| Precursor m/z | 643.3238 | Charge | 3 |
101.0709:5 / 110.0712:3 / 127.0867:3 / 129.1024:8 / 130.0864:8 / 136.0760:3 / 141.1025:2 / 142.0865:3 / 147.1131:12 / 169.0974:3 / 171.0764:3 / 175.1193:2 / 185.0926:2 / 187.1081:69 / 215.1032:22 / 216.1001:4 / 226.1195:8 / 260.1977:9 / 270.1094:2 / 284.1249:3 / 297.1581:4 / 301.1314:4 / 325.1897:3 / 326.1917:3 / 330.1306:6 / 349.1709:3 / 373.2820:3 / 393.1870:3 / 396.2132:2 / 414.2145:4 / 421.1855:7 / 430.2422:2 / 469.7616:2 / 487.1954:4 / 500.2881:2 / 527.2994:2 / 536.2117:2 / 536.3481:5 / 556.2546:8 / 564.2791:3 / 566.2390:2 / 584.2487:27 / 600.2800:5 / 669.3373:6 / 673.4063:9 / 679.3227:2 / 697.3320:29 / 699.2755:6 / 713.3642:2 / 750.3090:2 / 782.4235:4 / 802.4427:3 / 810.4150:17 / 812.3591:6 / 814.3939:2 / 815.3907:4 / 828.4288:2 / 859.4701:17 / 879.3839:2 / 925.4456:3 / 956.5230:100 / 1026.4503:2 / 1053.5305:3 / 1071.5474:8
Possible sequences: {"GAVPWYTINLDLPPY[Phospho]K as its M+1 isotope": "strong, 90%"}
Elemental formula: C90H132N19O26P; Backbone bonds with an ion: 7 of 15; Protein: Acid ceramidase (ASAH1, Q13510); Observed mass: 1926.950 Da (M+1 peak); Order taken from the database: G1-P4, W5-N9, P14-Y15
Peak identities: 101.07 is a2, 129.10 is y1-H2O, 130.09 is y1-NH3, 136.08 is Y immonium, 147.11 is y1, 325.19 is b4, 349.17 is y5^2+, 487.20 is y3, 566.24 is y4-H2O, 584.25 is y4, 697.33 is y5, 812.36 is y6, 925.45 is y7

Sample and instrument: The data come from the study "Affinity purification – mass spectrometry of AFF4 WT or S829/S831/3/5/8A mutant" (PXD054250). Sample species: Homo sapiens. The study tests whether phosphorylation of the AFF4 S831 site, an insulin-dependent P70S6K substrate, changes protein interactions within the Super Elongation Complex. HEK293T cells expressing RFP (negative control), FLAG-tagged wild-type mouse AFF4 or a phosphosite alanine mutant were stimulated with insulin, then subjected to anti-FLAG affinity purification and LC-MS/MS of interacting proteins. The sample: strain: HEK293T; material: cells; treatment: insulin; dose: 100 nM; time: 30 min; extract: anti-FLAG immunoprecipitation. The protein sample was treated with trypsin for digestion. The instrument was Orbitrap Fusion Lumos. Fragment m/z values are singly charged equivalents where a charge could be assigned, and as recorded otherwise.